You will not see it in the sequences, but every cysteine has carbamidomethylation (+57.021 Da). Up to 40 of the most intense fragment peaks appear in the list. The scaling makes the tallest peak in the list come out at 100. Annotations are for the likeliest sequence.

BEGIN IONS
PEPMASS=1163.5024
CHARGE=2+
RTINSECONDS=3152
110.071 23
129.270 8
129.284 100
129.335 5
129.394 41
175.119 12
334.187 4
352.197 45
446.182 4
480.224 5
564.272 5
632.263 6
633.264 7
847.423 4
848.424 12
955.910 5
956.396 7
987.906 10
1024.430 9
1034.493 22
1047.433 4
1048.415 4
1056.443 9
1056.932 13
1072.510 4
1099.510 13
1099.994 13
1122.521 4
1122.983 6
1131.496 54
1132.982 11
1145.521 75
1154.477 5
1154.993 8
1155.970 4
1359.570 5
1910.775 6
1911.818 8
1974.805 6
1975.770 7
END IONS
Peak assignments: 175.12: y1 +R, 480.22: y4 +TM(+15.99)G, 1047.43: y9, 1359.57: y13, 1974.81: y19, 987.91: y19^2, 1056.44: y20^2 +H, 352.20: b3 +TLH, 564.27: b5 +PD, 955.91: y19-64^2, 1024.43: y20-64^2, 334.19: b3-18, 1131.50: precursor-64^2, 1154.48: precursor-18^2, 1154.99: precursor-17^2, 110.07: H immonium
Top candidate: TLHPDNM(+15.99)AAGPASYGMTDTM(+15.99)GR
Match confidence: fairly high
Elemental formula: C94H148N28O35S3; Calculated monoisotopic mass: 2324.9824 Da; Error: +3.4 ppm; Cleavages seen: 7 of 21; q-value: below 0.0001; Neutral mass: 2324.990 Da

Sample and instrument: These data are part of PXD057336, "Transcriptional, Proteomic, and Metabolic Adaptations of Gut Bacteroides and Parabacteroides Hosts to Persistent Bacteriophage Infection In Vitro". Pellets and lyophilized supernatants were lysed in SDS/TEAB, reduced with DTT, alkylated with IAA and trypsin-digested on S-Trap columns. 1D nanoLC-MS/MS ran on a 75 cm C18 column with a 140 min gradient on an Orbitrap Exploris 480, top-15 DDA. The digest was prepared with trypsin. Spectra were recorded on Orbitrap Exploris 480 using HCD fragmentation.